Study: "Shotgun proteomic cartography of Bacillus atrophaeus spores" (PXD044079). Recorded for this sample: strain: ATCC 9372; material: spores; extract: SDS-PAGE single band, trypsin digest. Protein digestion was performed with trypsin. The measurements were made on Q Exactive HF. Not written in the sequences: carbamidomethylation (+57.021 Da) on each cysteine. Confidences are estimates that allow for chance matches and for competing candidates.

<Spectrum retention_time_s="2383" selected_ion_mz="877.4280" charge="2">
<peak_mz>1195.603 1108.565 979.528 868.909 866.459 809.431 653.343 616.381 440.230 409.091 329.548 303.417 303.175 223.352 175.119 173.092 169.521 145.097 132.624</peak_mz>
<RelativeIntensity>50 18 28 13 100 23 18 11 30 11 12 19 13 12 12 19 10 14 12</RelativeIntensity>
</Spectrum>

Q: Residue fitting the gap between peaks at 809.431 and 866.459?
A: The spacing of 57.028 matches glycine (G), whose residue mass is 57.021.

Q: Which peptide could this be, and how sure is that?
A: TAEEQSEIGGVNVHQR [secure, 99%]

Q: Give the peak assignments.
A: [(175.119, "y1"), (303.175, "y2"), (440.230, "y3"), (653.343, "y5"), (809.431, "y7"), (866.459, "y8"), (979.528, "y9"), (1108.565, "y10"), (1195.603, "y11"), (173.092, "b2"), (145.097, "a2"), (868.909, "p-17^2")]